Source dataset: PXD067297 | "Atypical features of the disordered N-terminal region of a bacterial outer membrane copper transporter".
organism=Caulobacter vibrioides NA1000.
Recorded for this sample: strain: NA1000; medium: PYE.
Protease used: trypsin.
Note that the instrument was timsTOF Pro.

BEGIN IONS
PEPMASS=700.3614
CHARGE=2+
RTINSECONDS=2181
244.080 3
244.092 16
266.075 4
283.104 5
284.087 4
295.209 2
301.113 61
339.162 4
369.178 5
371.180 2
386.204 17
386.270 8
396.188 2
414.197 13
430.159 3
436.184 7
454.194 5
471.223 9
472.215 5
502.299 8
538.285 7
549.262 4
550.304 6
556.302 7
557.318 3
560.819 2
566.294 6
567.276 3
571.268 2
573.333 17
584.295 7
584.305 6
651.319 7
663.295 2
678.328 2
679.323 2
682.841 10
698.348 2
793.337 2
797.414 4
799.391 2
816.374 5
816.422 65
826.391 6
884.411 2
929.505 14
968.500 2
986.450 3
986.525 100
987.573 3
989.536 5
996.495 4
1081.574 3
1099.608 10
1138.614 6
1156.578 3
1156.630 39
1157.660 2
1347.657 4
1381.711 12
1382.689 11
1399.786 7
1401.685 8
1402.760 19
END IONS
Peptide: DQGIGINEADLVR
Confidence: 99%
Elemental formula: C58H98N18O22; Intensity explained: 69%; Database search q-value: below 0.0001; Protein match: histidine kinase (CCNA_01352, A0A0H3C728); Order taken from the database: D1-Q2, D10-R13
Identified fragments:
  502.30 y(4)
  573.33 y(5) +A
  816.42 y(7) +NE
  929.51 y(8) +I
  986.53 y(9) +G
  1099.61 y(10) +I
  550.30 y(10)(2+)
  1156.63 y(11) +G
  244.09 b(2) +DQ
  301.11 b(3) +G
  414.20 b(4) +I
  471.22 b(5) +G
  584.31 b(6) +I
  698.35 b(7) +N
  556.30 y(5)-17
  799.39 y(7)-17
  968.50 y(9)-18
  1138.61 y(11)-18
  283.10 b(3)-18
  284.09 b(3)-17
  396.19 b(4)-18
  454.19 b(5)-17
  566.29 b(6)-18
  567.28 b(6)-17
  386.20 a(4)
  430.16 int(NEAD)